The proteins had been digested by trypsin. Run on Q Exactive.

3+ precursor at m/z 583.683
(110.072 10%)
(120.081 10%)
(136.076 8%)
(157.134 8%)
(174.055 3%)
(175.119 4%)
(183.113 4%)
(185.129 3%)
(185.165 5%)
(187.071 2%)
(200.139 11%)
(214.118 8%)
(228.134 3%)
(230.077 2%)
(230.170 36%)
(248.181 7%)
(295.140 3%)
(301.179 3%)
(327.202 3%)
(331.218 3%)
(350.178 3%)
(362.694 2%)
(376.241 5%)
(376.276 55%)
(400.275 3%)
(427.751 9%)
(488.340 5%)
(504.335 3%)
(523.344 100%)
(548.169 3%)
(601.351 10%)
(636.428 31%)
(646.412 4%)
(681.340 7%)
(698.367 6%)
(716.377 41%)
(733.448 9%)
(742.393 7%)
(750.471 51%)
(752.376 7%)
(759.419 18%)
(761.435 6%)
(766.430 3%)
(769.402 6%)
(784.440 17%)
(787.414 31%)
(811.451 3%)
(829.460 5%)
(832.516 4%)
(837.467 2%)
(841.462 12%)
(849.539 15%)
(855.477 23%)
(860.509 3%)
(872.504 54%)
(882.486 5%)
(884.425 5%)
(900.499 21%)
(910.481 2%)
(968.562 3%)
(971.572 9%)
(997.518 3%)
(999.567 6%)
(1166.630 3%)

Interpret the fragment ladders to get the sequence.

Precursor m/z 583.683 at 3+ works out to 1748.027 Da neutral mass.

y ladder, read from the C-terminal end, beginning with water plus a proton (19.018):
y1 376.276: +357.258 = K(+229.16)
y2 523.344: +147.068 = F
y3 636.428: +113.084 = L/I
y4 750.471: +114.043 = N
y5 849.539: +99.068 = V
Interval from the last y ion to the full peptide (MH+): 899.50 = residues left unassigned

b series (read from the N-terminus; start 1.007, a proton):
b(n) 601.351: +600.344 = residues left unassigned
b(n) 716.377: +115.026 = D
b(n) 787.414: +71.037 = A
b(n) 900.499: +113.085 = L/I
b(n) 999.567: +99.068 = V

Partial sequence: <gap 600.344>DALVNLFK[TMT6plex]. Mass does not tell L from I, so L stands for either.

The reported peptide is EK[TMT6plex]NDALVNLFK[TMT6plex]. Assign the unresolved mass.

600.344 Da is EK[TMT6plex]N, whose residues add up to 600.343.
The whole peptide comes to 1748.024 Da, against 1748.027 measured.

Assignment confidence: 99%
Peak assignments:
mz,ion
376.276,y1
523.344,y2
636.428,y3
750.471,y4
849.539,y5
601.351,b3
301.179,b3 2+
716.377,b4
787.414,b5
900.499,b6
999.567,b7
733.448,y4-NH3
832.516,y5-NH3
698.367,b4-H2O
350.178,b4-NH3 2+
769.402,b5-H2O
882.486,b6-H2O
759.419,a5
872.504,a6
971.572,a7
157.134,int(AL-CO)
185.129,int(AL)
187.071,int(DA)
200.139,int(NL-CO)
214.118,int(VN)
228.134,int(NL)
230.077,int(ND)
327.202,int(LVN)
120.081,imm F
230.170,tag ion